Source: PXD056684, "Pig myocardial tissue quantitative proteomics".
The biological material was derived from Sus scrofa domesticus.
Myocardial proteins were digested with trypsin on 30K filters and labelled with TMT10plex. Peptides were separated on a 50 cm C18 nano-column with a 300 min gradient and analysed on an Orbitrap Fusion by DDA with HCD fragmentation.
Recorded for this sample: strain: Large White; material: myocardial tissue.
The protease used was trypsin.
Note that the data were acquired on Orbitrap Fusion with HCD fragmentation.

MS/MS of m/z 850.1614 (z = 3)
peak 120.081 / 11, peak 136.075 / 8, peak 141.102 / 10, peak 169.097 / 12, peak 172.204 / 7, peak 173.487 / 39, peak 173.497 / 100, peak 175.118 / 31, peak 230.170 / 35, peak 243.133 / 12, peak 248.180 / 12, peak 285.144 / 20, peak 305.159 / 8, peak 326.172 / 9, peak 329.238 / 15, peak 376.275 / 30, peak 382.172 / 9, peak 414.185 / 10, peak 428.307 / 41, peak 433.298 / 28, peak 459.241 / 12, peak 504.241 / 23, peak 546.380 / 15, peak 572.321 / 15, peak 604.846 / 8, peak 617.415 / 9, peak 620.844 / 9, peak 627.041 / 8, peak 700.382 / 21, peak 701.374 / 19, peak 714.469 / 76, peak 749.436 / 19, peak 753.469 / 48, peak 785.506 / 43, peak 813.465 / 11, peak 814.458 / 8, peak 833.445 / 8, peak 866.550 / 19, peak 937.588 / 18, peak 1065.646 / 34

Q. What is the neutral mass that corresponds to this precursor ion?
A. 2547.462 Da, where the mass equals 3 times (m/z − 1.00728).

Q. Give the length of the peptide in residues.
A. Length: 22 residues.

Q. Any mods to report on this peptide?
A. The answer is yes: a TMT 6/10/11-plex tag on the N-terminus and a TMT 6/10/11-plex tag on K22.

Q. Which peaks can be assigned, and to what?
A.
141.102: internal-AP-CO
169.097: internal-AP
230.170: tag ion
326.172: internal-PLD
329.238: b1
376.275: y1
428.307: b2
433.298: y2
546.380: y3
617.415: y4
714.469: y5
753.469: b5
785.506: y6
833.445: y16-NH3(2+)
866.550: b6
937.588: b7
1065.646: b8

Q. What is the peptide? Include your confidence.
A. (tmt)-VVPLDLAQPTGGSAEVAPAIGK(tmt)
Confidence: 99%

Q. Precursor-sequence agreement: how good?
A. The computed m/z is 850.1632; the error is therefore -2.1 ppm.

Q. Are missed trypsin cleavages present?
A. The peptide contains none.

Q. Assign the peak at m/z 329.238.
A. Peak at m/z 329.238, assigned b1: the first residue (V), charge 1+.

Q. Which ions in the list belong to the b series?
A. b1, b2, b5, b6, b7 and b8.